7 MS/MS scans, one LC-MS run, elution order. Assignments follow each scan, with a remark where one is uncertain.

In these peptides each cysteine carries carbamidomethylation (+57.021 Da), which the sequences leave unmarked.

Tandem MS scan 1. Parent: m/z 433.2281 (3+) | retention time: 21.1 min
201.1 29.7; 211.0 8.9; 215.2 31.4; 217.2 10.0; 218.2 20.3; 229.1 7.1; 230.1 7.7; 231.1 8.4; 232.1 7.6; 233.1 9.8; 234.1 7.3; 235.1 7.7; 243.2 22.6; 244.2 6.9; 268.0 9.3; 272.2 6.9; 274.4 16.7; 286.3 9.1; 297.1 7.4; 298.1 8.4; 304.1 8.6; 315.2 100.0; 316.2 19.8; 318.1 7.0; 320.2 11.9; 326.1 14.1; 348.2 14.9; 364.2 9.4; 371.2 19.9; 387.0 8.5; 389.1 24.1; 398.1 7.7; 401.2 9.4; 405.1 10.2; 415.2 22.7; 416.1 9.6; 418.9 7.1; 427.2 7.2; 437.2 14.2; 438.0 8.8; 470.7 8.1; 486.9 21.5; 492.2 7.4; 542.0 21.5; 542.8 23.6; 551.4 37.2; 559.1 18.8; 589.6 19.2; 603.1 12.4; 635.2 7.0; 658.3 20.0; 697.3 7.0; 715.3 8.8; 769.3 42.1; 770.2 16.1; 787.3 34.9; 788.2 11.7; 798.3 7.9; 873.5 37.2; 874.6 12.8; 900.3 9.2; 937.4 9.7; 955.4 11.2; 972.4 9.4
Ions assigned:
m/z 218.2: y2 +AK
m/z 315.2: y3 +P
m/z 873.5: y8
m/z 437.2: y8++
m/z 486.9: y9++ +V
m/z 215.2: b2 +TI
m/z 326.1: b3 +E[-18.0106]
m/z 492.2: b9++
m/z 201.1: y2-NH3
m/z 297.1: y3-H2O
m/z 298.1: a3 or y3-NH3
m/z 874.6: y8 isotope
Proposed peptides:
1) TIE[-18.0106]VSAERDPAK (0.45)
2) T[-18.0106]IEVSAERDPAK (0.40)

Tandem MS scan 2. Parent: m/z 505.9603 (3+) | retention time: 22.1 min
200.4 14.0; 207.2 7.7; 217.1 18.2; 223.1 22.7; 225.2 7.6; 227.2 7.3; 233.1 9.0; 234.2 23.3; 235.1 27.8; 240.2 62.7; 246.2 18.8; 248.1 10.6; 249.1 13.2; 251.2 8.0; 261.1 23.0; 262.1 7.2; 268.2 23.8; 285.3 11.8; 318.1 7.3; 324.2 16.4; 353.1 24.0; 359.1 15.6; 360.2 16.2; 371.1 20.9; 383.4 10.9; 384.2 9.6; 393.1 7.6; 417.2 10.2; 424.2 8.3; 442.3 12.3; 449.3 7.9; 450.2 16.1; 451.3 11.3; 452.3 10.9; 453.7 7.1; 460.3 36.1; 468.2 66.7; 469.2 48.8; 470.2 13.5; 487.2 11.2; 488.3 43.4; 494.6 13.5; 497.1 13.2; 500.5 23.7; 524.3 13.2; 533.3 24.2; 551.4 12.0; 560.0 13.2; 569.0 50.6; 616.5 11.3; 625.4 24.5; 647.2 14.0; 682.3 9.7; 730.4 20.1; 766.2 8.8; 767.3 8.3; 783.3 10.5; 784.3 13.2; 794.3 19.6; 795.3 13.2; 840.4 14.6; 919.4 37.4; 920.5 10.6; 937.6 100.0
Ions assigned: no assignments
Proposed peptides: not identified

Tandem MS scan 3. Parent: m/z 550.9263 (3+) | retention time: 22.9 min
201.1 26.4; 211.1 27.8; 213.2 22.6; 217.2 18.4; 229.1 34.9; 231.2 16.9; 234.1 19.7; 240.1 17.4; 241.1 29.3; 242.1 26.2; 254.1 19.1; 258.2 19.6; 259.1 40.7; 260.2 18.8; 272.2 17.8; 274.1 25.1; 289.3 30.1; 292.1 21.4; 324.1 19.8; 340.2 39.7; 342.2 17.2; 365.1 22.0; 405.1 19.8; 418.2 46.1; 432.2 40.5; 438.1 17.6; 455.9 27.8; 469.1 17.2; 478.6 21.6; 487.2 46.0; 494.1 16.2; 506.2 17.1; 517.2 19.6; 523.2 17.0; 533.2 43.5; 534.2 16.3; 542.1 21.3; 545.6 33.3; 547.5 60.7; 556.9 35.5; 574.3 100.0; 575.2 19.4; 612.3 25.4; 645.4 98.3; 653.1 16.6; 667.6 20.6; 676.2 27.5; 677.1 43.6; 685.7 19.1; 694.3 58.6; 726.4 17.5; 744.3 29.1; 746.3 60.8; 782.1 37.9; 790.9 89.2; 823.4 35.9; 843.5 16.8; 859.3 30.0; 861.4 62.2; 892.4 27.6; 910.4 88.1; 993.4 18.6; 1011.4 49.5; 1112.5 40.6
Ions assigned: no assignments
Proposed peptides: none found

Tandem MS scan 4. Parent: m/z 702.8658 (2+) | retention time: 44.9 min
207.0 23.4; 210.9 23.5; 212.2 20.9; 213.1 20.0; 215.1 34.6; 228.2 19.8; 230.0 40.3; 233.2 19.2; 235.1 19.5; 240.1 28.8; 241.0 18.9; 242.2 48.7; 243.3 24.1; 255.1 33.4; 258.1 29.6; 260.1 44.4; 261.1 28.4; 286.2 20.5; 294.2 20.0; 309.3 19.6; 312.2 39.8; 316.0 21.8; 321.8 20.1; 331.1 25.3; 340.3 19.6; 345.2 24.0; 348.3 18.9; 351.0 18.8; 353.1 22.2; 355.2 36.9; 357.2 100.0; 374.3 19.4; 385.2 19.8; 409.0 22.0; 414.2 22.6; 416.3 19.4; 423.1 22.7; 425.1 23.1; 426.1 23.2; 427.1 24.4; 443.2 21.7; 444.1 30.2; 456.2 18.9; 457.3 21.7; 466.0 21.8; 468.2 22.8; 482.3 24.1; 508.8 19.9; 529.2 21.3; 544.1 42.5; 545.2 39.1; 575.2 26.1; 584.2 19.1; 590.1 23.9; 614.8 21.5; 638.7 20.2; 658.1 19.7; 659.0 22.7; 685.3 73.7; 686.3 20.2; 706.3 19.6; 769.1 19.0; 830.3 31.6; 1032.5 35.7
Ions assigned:
m/z 357.2: y3 +PIK
m/z 456.2: y4 +V
m/z 584.2: y6 +AG
m/z 830.3: y8 +MD
m/z 1032.5: y10 +AM
m/z 444.1: b5
m/z 575.2: b6 +M
m/z 706.3: b7 +M
m/z 355.2: b4-H2O
m/z 426.1: b5-H2O
m/z 345.2: a4
m/z 242.2: y2-H2O or b3-H2O
m/z 260.1: b3 or y2
Proposed peptides:
1) ASTLAMMDAGVPIK (0.99)

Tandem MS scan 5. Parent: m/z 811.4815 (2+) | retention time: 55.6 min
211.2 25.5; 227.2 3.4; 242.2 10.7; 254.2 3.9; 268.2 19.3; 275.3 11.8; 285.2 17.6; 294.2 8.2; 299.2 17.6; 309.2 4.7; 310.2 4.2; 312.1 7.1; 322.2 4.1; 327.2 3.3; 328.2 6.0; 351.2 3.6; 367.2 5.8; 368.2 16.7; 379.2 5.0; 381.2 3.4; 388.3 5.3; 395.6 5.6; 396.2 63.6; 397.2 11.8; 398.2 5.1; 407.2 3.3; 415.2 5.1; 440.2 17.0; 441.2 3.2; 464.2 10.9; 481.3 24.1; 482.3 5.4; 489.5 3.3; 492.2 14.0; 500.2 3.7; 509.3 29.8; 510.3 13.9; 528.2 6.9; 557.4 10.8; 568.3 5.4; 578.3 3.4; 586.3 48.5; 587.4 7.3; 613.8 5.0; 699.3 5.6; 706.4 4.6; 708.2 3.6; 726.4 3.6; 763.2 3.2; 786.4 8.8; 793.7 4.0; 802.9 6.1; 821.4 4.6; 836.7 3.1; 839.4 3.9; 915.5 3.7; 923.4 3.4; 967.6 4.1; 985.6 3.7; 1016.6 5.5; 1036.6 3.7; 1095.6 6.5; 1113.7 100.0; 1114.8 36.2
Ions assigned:
m/z 275.3: y2 +KK
m/z 388.3: y3 +L
m/z 489.5: y4 +T
m/z 586.3: y5 +P
m/z 699.3: y6 +L
m/z 786.4: y7 +S
m/z 915.5: y8 +E
m/z 1016.6: y9 +T
m/z 1113.7: y10 +P
m/z 557.4: y10++
m/z 211.2: b2 +PL
m/z 268.2: b3 +G
m/z 396.2: b4 +Q
m/z 509.3: b5 +L
m/z 923.4: b9
m/z 1036.6: b10 +L
m/z 1095.6: y10-H2O
m/z 379.2: b4-NH3
m/z 492.2: b5-NH3
m/z 368.2: a4
m/z 481.3: a5
m/z 578.3: a6
m/z 397.2: b4 isotope
m/z 587.4: y5 isotope
m/z 1114.8: y10 isotope
Proposed peptides:
1) PLGQLPTESLPTLKK (0.99)

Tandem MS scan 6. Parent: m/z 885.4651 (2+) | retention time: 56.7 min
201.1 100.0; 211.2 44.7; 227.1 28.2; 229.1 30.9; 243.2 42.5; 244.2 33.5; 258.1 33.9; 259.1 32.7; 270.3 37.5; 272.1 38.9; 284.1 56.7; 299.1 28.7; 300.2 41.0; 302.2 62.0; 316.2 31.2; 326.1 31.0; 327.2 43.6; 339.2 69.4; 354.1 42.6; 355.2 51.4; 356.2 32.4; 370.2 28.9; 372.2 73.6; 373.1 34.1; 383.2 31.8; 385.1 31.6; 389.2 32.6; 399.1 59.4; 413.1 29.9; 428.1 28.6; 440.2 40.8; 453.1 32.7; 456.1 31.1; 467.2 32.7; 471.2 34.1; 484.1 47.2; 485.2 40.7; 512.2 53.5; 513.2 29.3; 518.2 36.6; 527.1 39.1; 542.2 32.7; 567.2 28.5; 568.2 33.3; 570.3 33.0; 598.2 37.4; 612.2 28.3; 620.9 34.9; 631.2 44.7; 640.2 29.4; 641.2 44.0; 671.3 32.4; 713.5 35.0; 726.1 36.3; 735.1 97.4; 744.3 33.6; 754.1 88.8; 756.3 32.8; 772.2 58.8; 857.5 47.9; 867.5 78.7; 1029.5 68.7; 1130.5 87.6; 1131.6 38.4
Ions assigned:
m/z 389.2: y3 +IEK
m/z 518.2: y4 +E
m/z 631.2: y5 +L
m/z 744.3: y6 +L
m/z 857.5: y7 +L
m/z 1029.5: y9 +GD
m/z 1130.5: y10 +T
m/z 735.1: y13++ +PIQ
m/z 399.1: b4
m/z 512.2: b5 +I
m/z 640.2: b6 +Q
m/z 612.2: a6
m/z 1131.6: y10 isotope
Proposed peptides:
1) N[+0.9840]GEPIQTGDLLLEIEK (0.98)

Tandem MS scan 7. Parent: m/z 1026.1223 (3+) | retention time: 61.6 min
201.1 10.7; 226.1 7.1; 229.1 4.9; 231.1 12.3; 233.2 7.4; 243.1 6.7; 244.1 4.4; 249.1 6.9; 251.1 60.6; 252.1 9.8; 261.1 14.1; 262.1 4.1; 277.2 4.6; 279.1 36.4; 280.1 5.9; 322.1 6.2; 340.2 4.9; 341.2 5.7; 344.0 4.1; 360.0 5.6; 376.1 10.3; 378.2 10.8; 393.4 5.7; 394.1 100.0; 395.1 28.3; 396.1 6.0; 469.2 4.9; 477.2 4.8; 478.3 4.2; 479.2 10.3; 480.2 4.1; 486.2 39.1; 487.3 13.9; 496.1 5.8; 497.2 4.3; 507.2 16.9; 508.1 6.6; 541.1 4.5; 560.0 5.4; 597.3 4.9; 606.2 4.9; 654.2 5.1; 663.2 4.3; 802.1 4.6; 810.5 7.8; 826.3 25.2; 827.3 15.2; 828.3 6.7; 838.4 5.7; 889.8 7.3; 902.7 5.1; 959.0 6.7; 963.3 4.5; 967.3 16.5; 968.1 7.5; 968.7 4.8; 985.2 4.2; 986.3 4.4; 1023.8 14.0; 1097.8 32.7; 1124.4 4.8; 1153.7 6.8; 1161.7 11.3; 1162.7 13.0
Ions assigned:
m/z 261.1: y2 +NK
m/z 486.2: y4 +PQ
m/z 826.3: y7 +PNE
m/z 967.3: y16++
m/z 1023.8: y17++ +I
m/z 1161.7: y19++ +EF
m/z 279.1: b2 +DY
m/z 394.1: b3 +D
m/z 507.2: b4 +I
m/z 654.2: b5 +F
m/z 378.2: b6++ +T
m/z 243.1: y2-H2O
m/z 469.2: y4-NH3
m/z 597.3: y5-H2O
m/z 376.1: b3-H2O
m/z 251.1: a2
m/z 479.2: a4
m/z 395.1: b3 isotope
m/z 487.3: y4 isotope
m/z 508.1: b4 isotope
m/z 827.3: y7 isotope
Proposed peptides:
1) DYDIFTEFIEEN[-17.0265]GHIFCHPNEPQNK (0.65)

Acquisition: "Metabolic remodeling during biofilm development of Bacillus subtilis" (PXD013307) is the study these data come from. The sample was taken from Bacillus subtilis subsp. subtilis NCIB 3610 = ATCC 6051 = DSM 10. Recorded for this sample: strain: NCIB 3610; material: pellicle biofilm cells; time: 32 h. Cleavage enzyme: trypsin. Fragmentation technique: HCD. The fragment scans are low resolution (about ±0.5 m/z).